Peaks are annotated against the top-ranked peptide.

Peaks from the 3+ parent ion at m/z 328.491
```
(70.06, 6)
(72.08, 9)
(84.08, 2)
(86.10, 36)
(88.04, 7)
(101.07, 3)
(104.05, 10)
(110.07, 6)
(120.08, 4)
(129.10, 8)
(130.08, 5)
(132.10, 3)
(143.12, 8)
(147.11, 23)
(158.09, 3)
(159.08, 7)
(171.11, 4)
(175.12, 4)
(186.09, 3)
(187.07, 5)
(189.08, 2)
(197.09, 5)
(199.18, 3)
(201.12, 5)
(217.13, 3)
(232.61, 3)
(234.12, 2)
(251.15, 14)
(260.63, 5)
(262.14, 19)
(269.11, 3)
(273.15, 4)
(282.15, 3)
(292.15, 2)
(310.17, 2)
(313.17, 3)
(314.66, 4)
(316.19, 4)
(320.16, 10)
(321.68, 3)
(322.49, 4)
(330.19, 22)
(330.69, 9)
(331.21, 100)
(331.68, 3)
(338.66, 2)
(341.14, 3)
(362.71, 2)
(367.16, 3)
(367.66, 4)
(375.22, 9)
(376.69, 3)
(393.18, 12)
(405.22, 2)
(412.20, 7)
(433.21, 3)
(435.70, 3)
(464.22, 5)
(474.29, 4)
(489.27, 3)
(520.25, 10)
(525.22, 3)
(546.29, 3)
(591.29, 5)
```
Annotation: 262.14 = y2+ | 393.18 = y3+ | 197.09 = y3++ | 464.22 = y4+ | 232.61 = y4++ | 367.16 = y7++ | 435.70 = y8++ | 251.15 = b2+ | 405.22 = b4+ | 520.25 = b5+ | 260.63 = b5++ | 591.29 = b6+ | 129.10 = y1-H2O+ | 130.08 = y1-NH3+ | 330.19 = b3-H2O+ | 322.49 = precursor-H2O+++ | 341.14 = int(PGDA) | 70.06 = immonium P | 84.08 = immonium K-NH3 | 86.10 = immonium L/I | 88.04 = immonium D | 104.05 = immonium M | 110.07 = immonium H
Match: IHPGDAMDK
Estimated probability: 99%
Mods: none; Chemical formula: C41H66N12O14S; Monoisotopic mass: 982.4542 Da; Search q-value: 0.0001; Protein match: Glutamine synthetase (glnA, G4T2S0); Observed mass: 982.451 Da

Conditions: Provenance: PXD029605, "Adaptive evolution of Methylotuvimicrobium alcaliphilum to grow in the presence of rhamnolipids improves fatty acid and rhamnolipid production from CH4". The sample derives from Methylotuvimicrobium alcaliphilum 20Z. Recorded for this sample: material: cells; medium: Pi medium with methane. Proteins were subjected to digestion with trypsin. Tandem mass spectra were obtained on 6550 iFunnel Q-TOF LC/MS.